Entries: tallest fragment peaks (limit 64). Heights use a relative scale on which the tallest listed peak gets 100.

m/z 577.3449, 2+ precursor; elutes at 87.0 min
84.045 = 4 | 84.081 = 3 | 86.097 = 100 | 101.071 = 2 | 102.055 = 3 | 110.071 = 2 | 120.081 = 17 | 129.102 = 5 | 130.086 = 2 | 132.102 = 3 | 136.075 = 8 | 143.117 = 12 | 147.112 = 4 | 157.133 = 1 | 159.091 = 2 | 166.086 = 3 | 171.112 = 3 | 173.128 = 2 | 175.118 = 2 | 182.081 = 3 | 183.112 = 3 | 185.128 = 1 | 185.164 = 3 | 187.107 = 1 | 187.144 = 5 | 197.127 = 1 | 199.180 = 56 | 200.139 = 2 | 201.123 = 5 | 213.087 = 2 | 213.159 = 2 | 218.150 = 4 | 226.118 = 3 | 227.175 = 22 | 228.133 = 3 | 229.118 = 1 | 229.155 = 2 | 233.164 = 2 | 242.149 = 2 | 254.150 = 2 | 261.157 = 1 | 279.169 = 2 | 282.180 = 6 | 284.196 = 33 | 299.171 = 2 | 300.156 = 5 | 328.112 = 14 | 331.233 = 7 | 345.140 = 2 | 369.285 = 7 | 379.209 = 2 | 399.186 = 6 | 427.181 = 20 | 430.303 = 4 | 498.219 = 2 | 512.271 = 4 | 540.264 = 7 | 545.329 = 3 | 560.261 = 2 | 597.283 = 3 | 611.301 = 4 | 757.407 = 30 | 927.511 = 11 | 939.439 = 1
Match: LIGIPDDVIAK, near certain
PTMs: none | Chemical formula: C53H92N12O16 | Calculated mass: 1152.6754 Da | Mass error: -0.2 ppm | Share of listed intensity explained: 75% | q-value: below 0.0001 | Taxon: Danio rerio | Order taken from the database: P5-D6
Explained peaks: L/I immonium = 86.10 | a2 = 199.18 | b3 = 284.20 | y7 = 757.41 | b2 = 227.18 | internal PDDV = 427.18 | internal PDD = 328.11 | internal IG-CO = 143.12 | y9 = 927.51 | y3 = 331.23 | internal PDDVI = 540.26 | y2-NH3 = 201.12 | y1-H2O = 129.10 | y2 = 218.15 | y1 = 147.11 | y4 = 430.30 | internal PDDVIA = 611.30 | K-NH3 immonium = 84.08 | y5 = 545.33 | internal IG = 171.11 | internal VI-CO = 185.16 | internal PD = 213.09 | y2-H2O = 200.14 | internal VI = 213.16 | y1-NH3 = 130.09 | y7^2+ = 379.21 | internal IA = 185.13 | internal IA-CO = 157.13

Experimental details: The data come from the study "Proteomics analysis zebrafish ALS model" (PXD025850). Sampled organism(s): Danio rerio. Recorded for this sample: material: whole larvae; time: 6 days post fertilization. Proteins were cut into peptides with trypsin. Data acquired on Q Exactive.